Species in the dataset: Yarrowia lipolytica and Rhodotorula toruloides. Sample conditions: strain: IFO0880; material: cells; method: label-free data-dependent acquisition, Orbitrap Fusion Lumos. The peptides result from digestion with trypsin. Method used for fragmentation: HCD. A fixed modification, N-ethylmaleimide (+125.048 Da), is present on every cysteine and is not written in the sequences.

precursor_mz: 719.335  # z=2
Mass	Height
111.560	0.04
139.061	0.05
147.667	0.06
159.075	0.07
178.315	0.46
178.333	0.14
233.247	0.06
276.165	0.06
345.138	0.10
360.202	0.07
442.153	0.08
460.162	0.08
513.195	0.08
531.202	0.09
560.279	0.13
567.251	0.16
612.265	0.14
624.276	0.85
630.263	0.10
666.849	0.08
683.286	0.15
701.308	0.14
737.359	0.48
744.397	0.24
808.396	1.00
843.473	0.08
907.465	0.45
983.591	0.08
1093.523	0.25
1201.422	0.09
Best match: ASGEGEVALGGSM(ox)TR, 99%
Modified residues: oxidation on M13
Formula: C56H96N18O24S
Share of listed intensity explained: 77%
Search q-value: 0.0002
Neutral mass: 1436.655 Da
Order taken from the database: A1-S2, G3-E4, G5-E6, G11-M13, T14-R15
Peak labels:
276.165 y2
567.251 y5
624.276 y6
737.359 y7
808.396 y8
907.465 y9
1093.523 y11
159.075 b2
345.138 b4
531.202 b6
630.263 b7
701.308 b8
560.279 y6-CH4SO
744.397 y8-CH4SO
513.195 b6-H2O
612.265 b7-H2O
683.286 b8-H2O